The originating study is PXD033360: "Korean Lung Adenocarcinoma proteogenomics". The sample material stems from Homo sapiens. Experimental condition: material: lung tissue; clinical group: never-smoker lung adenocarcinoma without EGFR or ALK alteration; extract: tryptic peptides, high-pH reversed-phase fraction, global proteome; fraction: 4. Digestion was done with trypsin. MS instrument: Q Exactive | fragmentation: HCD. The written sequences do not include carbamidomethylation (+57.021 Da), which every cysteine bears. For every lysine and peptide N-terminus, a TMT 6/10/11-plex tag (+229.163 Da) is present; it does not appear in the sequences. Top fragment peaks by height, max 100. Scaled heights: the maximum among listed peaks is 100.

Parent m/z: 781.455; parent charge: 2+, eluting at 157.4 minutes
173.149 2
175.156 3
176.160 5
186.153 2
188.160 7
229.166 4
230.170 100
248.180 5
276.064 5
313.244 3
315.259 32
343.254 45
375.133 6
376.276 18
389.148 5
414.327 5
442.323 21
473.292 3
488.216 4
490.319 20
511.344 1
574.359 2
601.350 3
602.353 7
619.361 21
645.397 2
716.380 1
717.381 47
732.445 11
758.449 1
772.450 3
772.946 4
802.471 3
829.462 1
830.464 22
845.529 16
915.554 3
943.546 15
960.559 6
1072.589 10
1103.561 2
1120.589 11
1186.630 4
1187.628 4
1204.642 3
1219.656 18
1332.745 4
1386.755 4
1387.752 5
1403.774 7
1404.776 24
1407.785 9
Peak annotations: 376.276 = y1, 490.319 = y2, 619.361 = y3, 732.445 = y4, 845.529 = y5, 960.559 = y6, 1120.589 = y7, 1219.656 = y8, 343.254 = b1, 442.323 = b2, 602.353 = b3, 717.381 = b4, 830.464 = b5, 943.546 = b6, 1072.589 = b7, 1186.630 = b8, 473.292 = y2-NH3, 601.350 = y3-H2O, 1103.561 = y7-NH3, 315.259 = a1, 414.327 = a2, 574.359 = a3, 802.471 = a5, 915.554 = a6, 772.450 = precursor-H2O²⁺, 772.946 = precursor-NH3²⁺, 276.064 = internal CD, 375.133 = internal VCD, 389.148 = internal CDL, 488.216 = internal VCDL, 230.170 = whole tag, 1187.628 = b8 isotope
Peptide call: IVCDLIENK [99%]
Chemical formula: C63[13C]8H122N14[15N]2O20S
Monoisotopic mass: 1560.8951 Da
Intensity explained: 84%
Cleavages seen: 8 of 8
Protein match: Unconventional myosin-Ie (MYO1E, Q12965)
Organism: Homo sapiens
Neutral mass: 1560.895 Da
Order not shown by the fragments: none